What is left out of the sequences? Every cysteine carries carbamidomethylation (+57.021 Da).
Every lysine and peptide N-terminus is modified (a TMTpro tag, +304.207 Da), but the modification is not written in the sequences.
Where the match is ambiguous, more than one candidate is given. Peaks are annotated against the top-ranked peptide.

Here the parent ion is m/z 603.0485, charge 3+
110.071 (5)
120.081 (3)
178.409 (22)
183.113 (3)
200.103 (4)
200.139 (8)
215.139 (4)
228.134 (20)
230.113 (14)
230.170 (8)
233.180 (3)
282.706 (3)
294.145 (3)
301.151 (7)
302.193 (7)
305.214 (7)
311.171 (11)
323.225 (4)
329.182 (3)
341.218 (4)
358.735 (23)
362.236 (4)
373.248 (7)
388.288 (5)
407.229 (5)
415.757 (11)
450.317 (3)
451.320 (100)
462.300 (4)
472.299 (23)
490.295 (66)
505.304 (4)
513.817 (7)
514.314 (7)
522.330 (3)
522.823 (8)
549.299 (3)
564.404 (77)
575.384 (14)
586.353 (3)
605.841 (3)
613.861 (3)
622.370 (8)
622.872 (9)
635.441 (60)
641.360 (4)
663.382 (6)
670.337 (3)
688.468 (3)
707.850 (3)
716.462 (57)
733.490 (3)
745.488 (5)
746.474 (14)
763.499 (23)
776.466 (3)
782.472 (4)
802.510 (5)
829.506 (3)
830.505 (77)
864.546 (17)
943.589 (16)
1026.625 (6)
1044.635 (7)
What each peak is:
200.10  internal-QA
200.14  internal-LN-CO
215.14  internal-LT
228.13  internal-LN
230.11  internal-TQ
282.71  y2++
301.15  internal-TQA
305.21  intact tag
311.17  internal-NLT-H2O
329.18  internal-NLT
341.22  internal-ILN
362.24  b1+
451.32  y1+
462.30  a2+
490.30  b2+
564.40  y2+
575.38  a3+
586.35  b3-NH3+
635.44  y3+
688.47  a4+
716.46  b4+
745.49  y4-H2O+
746.47  y4-NH3+
763.50  y4+
802.51  a5+
830.51  b5+
864.55  y5+
943.59  b6+
1026.63  b7-H2O+
1044.64  b7+
Likeliest peptide: GQILNLTQALK
Confidence in the match: 99%
Lower-ranked matches: none
Chemical formula: C69[13C]14H145N17[15N]4O22 | Calculated monoisotopic mass: 1806.1224 Da | Mass error: +0.7 ppm | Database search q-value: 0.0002 | Source protein: Phosphatidylinositol 4-kinase type 2-alpha (PI4K2A, Q9BTU6) | Location: 425-435 | Observed mass: 1806.124 Da

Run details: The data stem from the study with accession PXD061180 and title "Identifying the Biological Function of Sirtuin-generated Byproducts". Sample origin: Homo sapiens. Experimental condition: strain: HCT116; material: cell lysate; extract: soluble fraction after 48-58 °C heat gradient; multiplexed treatments: water control, O-acetyl-ADP-ribose, ADP-ribose, nicotinamide, NAD, AMP (1 mM each). Protein cleavage by trypsin. How were the spectra acquired? On Orbitrap Fusion Lumos, using HCD.